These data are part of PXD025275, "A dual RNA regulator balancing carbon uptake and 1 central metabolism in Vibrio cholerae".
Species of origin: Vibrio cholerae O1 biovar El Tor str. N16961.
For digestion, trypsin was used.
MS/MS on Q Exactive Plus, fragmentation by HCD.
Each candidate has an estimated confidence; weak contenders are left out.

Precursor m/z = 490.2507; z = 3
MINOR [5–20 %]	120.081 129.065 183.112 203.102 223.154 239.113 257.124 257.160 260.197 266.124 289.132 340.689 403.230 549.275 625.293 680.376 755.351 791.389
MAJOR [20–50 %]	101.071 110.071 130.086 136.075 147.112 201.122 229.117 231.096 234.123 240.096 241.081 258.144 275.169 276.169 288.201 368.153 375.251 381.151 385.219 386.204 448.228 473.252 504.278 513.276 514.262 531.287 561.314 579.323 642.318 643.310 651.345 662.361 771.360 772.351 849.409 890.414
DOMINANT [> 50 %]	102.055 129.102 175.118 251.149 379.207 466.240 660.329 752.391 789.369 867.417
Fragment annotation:
* 101.071 = imm(Q)
* 102.055 = imm(E)
* 110.071 = imm(H)
* 129.102 = y1-H2O
* 130.086 = y1-NH3
* 147.112 = y1
* 183.112 = int SL-H2O
* 201.122 = int SL
* 203.102 = int TE-CO
* 223.154 = a2
* 231.096 = int TE
* 251.149 = b2
* 257.124 = int QQ
* 257.160 = y2-H2O
* 258.144 = y2-NH3
* 266.124 = int HQ
* 275.169 = y2
* 340.689 = b6²⁺
* 379.207 = b3
* 385.219 = y3-H2O
* 386.204 = y3-NH3
* 403.230 = y3
* 448.228 = b4-H2O
* 466.240 = b4
* 513.276 = y4-H2O
* 514.262 = y4-NH3
* 531.287 = y4
* 561.314 = b5-H2O
* 579.323 = b5
* 642.318 = y5-H2O
* 660.329 = y5
* 662.361 = b6-H2O
* 680.376 = b6
* 771.360 = y6-H2O
* 772.351 = y6-NH3
* 789.369 = y6
* 890.414 = y7
Rank 1: LHQSLTEEQQQK
Confidence: very strong
Modifications: none | Molecular formula: C61H101N19O23 | Monoisotopic mass: 1467.7318 Da | Cleavages seen: 10 of 11 | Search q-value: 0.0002 | Source protein: DUF3549 domain-containing protein (VC_0886, Q9KTL6) | Location: 101-112